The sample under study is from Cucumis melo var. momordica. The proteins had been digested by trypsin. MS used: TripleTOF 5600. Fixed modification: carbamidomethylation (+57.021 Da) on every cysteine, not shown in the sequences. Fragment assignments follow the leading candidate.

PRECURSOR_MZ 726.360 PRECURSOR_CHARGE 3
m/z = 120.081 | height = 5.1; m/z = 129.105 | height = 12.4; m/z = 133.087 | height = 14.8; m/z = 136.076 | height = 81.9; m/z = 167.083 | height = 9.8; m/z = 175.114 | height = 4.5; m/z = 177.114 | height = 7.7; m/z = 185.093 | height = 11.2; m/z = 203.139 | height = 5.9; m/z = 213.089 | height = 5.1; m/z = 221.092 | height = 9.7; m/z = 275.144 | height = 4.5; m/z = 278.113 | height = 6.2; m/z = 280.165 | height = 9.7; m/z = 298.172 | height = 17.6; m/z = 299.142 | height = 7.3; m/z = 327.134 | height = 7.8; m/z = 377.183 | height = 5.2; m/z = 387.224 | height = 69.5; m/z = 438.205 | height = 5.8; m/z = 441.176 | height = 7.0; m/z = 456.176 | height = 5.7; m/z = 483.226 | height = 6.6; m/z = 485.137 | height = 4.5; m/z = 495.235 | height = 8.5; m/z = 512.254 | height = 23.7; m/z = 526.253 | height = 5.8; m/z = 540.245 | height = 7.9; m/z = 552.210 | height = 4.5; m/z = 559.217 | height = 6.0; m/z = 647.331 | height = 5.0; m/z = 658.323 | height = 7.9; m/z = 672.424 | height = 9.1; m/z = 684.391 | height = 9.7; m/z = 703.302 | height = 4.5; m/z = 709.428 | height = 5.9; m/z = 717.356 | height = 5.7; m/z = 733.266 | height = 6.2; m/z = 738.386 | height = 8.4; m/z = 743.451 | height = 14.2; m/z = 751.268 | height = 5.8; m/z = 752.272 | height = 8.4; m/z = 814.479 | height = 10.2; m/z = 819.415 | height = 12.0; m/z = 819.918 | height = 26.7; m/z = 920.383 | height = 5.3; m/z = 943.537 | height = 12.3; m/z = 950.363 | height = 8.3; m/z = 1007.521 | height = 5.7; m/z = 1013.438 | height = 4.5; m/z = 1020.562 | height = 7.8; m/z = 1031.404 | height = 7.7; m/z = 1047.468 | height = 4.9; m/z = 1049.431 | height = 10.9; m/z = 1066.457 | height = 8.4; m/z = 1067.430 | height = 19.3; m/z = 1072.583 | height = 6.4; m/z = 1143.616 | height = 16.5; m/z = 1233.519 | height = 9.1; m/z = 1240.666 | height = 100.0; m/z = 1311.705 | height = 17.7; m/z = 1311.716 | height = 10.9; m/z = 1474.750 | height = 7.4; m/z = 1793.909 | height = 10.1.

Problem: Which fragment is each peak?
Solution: 1240.666 -> y(12) | 136.076 -> imm Y | 512.254 -> a(5) | 1311.705 -> y(13) | 1143.616 -> y(11) | 743.451 -> y(7) | 943.537 -> y(9) | 819.415 -> y(15)^2 | 814.479 -> y(8) | 1793.909 -> y(17) | 221.092 -> b(2) | 672.424 -> y(6) | 540.245 -> b(5) | 327.134 -> internal YY | 1474.750 -> y(14) | 299.142 -> internal YY-28 | 441.176 -> b(4) | 483.226 -> internal YGVY | 1072.583 -> y(10) | 278.113 -> internal GYG | 1007.521 -> y(19)^2 | 377.183 -> internal GYGV | 703.302 -> b(6)

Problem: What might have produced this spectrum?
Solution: YGYGVYYAPAEEAANAALKR (99%)

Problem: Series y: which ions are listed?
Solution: y6, y7, y8, y9, y10, y11, y12, y13, y14, y15, y17 and y19.

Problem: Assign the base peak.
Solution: Ion: y(12). m/z: 1240.666. Corresponds to the last 12 residues (PAEEAANAALKR), charge 1+.

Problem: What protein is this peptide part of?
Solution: Elongation factor 1-gamma-like (E6C27_scaffold22G004490, A0A5A7V195), residues 157 to 176 (other genes whose proteins hold it: 1).

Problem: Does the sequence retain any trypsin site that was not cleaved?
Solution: missed=1; after K19.